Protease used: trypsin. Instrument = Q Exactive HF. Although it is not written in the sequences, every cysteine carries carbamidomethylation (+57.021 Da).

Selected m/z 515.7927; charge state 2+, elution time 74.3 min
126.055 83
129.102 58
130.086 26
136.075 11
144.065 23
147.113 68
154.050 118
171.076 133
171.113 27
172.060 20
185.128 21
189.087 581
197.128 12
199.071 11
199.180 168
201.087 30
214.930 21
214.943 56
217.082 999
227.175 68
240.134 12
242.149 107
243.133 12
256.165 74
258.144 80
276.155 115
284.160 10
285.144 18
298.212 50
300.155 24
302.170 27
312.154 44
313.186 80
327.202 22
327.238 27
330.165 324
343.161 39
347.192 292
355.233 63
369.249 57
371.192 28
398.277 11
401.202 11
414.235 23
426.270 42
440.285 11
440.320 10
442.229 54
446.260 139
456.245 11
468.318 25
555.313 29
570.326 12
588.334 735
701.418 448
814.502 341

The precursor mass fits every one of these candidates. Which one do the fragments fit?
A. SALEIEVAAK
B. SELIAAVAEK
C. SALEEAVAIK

Option B: SELIAAVAEK. Matched b and y ions by option: 2 for A, 9 for B and 2 for C.

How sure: very high, 99%
Fragment annotation: 129.102 -> y1-H2O; 130.086 -> y1-NH3; 147.113 -> y1; 171.113 -> internal AV; 185.128 -> internal IA; 189.087 -> a2; 199.071 -> b2-H2O; 199.180 -> internal LI-CO; 201.087 -> internal AE; 217.082 -> b2; 227.175 -> internal LI; 242.149 -> internal AAV; 243.133 -> internal EL; 256.165 -> internal IAA; 258.144 -> y2-H2O; 276.155 -> y2; 298.212 -> internal LIA; 300.155 -> internal VAE; 302.170 -> a3; 312.154 -> b3-H2O; 313.186 -> internal AAVA; 330.165 -> b3; 347.192 -> y3; 355.233 -> internal IAAV; 369.249 -> internal LIAA; 371.192 -> internal AVAE; 446.260 -> y4; 570.326 -> y6-H2O; 588.334 -> y6; 701.418 -> y7; 814.502 -> y8